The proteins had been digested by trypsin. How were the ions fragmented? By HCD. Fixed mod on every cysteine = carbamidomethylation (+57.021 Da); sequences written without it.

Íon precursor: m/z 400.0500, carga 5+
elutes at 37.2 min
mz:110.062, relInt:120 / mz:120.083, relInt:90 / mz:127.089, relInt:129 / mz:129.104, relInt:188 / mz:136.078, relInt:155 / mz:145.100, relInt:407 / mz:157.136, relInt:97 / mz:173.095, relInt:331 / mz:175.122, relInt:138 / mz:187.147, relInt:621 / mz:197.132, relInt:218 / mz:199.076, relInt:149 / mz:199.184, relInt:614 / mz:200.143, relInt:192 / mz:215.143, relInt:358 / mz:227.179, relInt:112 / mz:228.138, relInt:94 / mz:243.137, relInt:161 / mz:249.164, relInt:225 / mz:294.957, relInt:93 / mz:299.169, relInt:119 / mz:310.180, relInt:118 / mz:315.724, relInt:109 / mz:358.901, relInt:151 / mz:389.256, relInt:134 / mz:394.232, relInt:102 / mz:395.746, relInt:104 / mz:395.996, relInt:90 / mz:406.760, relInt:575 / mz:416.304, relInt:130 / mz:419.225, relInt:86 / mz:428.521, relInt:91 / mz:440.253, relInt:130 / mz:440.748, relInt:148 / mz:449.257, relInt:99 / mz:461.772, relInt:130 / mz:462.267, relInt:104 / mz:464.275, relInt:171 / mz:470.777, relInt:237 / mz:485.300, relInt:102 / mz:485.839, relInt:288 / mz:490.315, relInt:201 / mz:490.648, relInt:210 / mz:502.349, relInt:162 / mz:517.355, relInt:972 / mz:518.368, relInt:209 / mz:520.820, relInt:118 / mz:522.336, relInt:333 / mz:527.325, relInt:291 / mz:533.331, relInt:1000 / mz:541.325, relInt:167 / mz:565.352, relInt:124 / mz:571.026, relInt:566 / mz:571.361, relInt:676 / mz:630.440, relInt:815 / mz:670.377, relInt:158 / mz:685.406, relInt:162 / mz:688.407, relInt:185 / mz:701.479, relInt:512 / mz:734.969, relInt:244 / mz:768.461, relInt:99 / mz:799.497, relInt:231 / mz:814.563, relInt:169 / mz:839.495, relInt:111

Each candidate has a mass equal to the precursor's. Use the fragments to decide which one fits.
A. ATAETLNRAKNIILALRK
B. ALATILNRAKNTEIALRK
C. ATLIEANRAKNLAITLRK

ATLIEANRAKNLAITLRK, choice C. The b and y ion matches total 2 for A, 1 for B and 11 for C.

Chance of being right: 0.99
Fragment ions:
* 416.304 = y3 +LRK
* 517.355 = y4 +T
* 630.440 = y5 +I
* 315.724 = y5++
* 701.479 = y6 +A
* 814.563 = y7 +L
* 734.969 = y13++
* 490.315 = y13+++
* 799.497 = y14++ +E
* 533.331 = y14+++
* 571.026 = y15+++ +I
* 173.095 = b2 +AT
* 470.777 = b9++
* 565.352 = b16+++
* 129.104 = y1-H2O
* 200.143 = y3-NH3++
* 145.100 = a2
* 490.648 = y13+++ iso1
* 571.361 = y15+++ iso1